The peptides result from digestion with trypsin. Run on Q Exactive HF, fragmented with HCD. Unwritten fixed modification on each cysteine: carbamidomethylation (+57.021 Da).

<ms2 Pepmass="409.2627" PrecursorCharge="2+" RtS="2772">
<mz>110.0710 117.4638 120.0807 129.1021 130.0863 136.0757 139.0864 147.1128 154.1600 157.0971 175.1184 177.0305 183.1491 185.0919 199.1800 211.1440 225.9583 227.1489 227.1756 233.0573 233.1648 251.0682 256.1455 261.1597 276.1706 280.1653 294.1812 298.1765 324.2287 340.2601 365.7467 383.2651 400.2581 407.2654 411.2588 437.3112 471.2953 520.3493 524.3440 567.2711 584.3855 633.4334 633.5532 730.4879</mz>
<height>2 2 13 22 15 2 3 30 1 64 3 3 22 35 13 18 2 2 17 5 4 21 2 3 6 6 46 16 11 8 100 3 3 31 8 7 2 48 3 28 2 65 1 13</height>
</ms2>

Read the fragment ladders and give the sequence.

Precursor m/z 409.2627 at 2+ works out to 816.511 Da neutral mass.

The y series goes from the C-terminus, and its starting value is water plus a proton (19.018):
y1 147.1128: +128.0950 = K
y2 294.1812: +147.0684 = F
y3 407.2654: +113.0842 = L/I
y4 520.3493: +113.0839 = L/I
y5 633.4334: +113.0841 = L/I
y6 730.4879: +97.0545 = P
Gap from the last y ion to MH+: 87.03 = S

Take a proton (1.007) as the start and read the b series from the N-terminus:
b2 185.0919: +184.0846 = a gap (could be P + S, in either order)
b3 298.1765: +113.0846 = L/I
b4 411.2588: +113.0823 = L/I
b5 524.3440: +113.0852 = L/I
(MH+ - H2O) less the final b ion: 275.16 = a gap (could be F + K, in either order)

The peptide assignment is SPLIIFK, for which the calculated mass is 816.511 Da. These steps cannot tell L from I.

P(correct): 0.99
Identified fragments: 147.1128 [y1 +K], 294.1812 [y2 +F], 407.2654 [y3 +I], 520.3493 [y4 +I], 633.4334 [y5 +L], 730.4879 [y6 +P], 365.7467 [y6^2], 185.0919 [b2 +SP], 298.1765 [b3 +L], 411.2588 [b4 +I], 524.3440 [b5 +I], 129.1021 [y1-H2O], 130.0863 [y1-NH3], 276.1706 [y2-H2O], 280.1653 [b3-H2O], 157.0971 [a2], 383.2651 [a4], 400.2581 [p-H2O^2], 183.1491 [internal PL-CO], 199.1800 [internal LI-CO], 211.1440 [internal PL], 227.1756 [internal LI], 233.1648 [internal IF-CO], 261.1597 [internal IF], 324.2287 [internal PLI], 340.2601 [internal LII], 437.3112 [internal PLII], 120.0807 [imm. F]